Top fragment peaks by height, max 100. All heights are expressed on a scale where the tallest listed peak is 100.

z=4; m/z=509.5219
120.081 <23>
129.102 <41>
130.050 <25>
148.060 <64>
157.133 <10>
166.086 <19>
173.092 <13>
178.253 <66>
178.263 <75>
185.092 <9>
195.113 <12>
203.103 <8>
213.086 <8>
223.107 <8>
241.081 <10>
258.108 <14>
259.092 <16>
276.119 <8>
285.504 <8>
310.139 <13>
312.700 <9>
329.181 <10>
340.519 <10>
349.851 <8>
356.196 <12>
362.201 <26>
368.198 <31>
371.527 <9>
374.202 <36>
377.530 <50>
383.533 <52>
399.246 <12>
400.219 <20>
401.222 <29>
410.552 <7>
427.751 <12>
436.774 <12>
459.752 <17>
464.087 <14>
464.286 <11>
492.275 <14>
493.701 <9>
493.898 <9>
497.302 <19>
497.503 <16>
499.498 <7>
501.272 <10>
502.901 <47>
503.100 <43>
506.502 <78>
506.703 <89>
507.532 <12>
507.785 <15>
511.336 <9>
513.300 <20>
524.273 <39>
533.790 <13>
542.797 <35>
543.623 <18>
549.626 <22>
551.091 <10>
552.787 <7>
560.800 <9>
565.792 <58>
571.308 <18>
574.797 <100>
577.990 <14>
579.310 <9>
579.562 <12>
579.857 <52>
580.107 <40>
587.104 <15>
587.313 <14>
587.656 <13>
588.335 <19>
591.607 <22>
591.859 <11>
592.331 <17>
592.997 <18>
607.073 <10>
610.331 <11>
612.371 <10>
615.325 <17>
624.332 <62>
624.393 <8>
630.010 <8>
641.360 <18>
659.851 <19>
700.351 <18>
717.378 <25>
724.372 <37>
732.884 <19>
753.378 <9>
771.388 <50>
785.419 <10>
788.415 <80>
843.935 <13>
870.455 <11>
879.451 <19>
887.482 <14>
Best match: RKNPKFM(ox)ETVAEKALQE (99%)
Chemical formula: C88H147N25O28S
Share of listed intensity explained: 39%
Bond coverage: 11 of 16
Species: Homo sapiens
Stretches of unproven order: R1-N3, P4-K5, F6-M7, K13-A14
Assigned peaks: b9²⁺ (574.80), y7 (788.42), y1 (148.06), b10²⁺ (624.33), b9-H2O²⁺ (565.79), b9³⁺ (383.53), y7-NH3 (771.39), b8²⁺ (524.27), b12²⁺ (724.37), y6 (717.38), y1-H2O (130.05), imm(F) (120.08), b14³⁺ (549.63), int AEKA (400.22), b11²⁺ (659.85), y5 (588.34), y5-NH3 (571.31), y6-NH3 (700.35), b10-H2O²⁺ (615.33), b7²⁺ (459.75), y2-NH3 (259.09), y2-H2O (258.11), y8 (887.48), b3 (399.25), y8-NH3 (870.46), int AEK (329.18), b5²⁺ (312.70), b8³⁺ (349.85), b5 (624.39), y2 (276.12), b16³⁺ (630.01)

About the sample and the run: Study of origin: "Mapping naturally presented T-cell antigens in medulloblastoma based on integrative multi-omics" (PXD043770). The sample is from Homo sapiens. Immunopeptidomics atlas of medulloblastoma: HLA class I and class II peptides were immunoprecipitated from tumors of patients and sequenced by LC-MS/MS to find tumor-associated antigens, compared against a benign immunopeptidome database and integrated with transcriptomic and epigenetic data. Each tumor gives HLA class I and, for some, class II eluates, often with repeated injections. The sample: material: brain tumor tissue; clinical group: medulloblastoma; extract: HLA class II immunoprecipitation (Tü39 and L243). The spectra come from peptides that were not subjected to protease digestion. MS/MS on Orbitrap Fusion Lumos, fragmentation by HCD.